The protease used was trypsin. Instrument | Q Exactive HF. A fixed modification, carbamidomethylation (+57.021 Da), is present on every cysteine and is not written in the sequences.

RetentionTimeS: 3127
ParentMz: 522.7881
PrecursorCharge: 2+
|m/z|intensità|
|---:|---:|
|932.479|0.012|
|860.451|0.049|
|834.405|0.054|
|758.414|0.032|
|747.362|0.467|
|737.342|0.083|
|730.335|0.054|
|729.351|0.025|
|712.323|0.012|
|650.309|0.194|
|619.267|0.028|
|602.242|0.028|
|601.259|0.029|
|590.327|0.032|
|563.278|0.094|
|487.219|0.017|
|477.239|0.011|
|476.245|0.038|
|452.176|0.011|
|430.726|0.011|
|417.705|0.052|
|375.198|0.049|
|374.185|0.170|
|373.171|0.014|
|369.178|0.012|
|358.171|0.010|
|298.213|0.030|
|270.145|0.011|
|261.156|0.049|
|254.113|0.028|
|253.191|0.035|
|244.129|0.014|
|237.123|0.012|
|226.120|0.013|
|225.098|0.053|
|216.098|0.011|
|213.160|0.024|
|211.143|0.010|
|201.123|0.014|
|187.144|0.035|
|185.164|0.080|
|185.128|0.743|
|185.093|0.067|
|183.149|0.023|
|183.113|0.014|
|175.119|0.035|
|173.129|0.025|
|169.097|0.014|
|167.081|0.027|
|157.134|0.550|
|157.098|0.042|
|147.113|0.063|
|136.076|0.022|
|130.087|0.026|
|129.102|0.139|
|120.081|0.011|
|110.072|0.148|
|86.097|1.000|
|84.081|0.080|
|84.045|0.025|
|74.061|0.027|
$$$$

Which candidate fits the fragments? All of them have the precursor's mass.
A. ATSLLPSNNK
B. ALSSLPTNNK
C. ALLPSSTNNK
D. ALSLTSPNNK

Answer: C
Matches among the b and y ions: 3 for A, 7 for B, 12 for C and 6 for D.

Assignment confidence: very strong
Ions assigned: immonium T = 74.061; immonium K-NH3 = 84.081; immonium L/I = 86.097; y1-H2O = 129.102; y1-NH3 = 130.087; y1 = 147.113; int PS-CO = 157.098; a2 = 157.134; int PS-H2O = 167.081; int LP-CO = 183.149; int PS = 185.093; b2 = 185.128; int LP = 211.143; int TN = 216.098; y2-NH3 = 244.129; y2 = 261.156; b3 = 298.213; y3-NH3 = 358.171; int PSST = 373.171; y7^2+ = 374.185; y3 = 375.198; y8^2+ = 430.726; y4 = 476.245; y5 = 563.278; int PSSTNN = 601.259; y6 = 650.309; y7-H2O = 729.351; y7-NH3 = 730.335; y7 = 747.362; y8 = 860.451